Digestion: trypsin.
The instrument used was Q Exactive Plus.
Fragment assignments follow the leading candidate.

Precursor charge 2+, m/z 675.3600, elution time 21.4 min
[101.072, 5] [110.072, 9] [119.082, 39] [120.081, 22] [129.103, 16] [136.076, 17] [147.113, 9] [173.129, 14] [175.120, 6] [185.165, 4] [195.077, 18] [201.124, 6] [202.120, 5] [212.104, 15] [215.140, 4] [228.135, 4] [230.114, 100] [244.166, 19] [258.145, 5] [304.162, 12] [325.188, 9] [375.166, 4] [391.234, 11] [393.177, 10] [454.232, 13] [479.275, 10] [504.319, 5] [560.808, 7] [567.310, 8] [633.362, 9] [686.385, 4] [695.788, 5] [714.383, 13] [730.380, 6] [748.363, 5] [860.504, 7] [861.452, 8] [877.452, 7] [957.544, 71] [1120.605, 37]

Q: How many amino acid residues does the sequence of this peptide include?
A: A total of 11 residues.

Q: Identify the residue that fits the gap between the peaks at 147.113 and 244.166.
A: Observed 97.053, residue mass 97.053, matched to proline (P).

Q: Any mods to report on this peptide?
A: No.

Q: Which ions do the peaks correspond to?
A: 147.113 [y1+], 244.166 [y2+], 391.234 [y3+], 504.319 [y4+], 633.362 [y5+], 957.544 [y8+], 479.275 [y8++], 1120.605 [y9+], 560.808 [y9++], 230.114 [b2+], 393.177 [b3+], 129.103 [y1-H2O+], 212.104 [b2-H2O+], 375.166 [b3-H2O+], 202.120 [a2+], 228.135 [internal-NI], 325.188 [internal-PNI], 454.232 [internal-PNIE], 714.383 [internal-PNIEIF], 101.072 [immonium Q], 120.081 [immonium F], 136.076 [immonium Y]

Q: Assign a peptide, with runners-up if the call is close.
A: TQYPNIEIFPK
Confidence: 99%
Not ruled out: n/a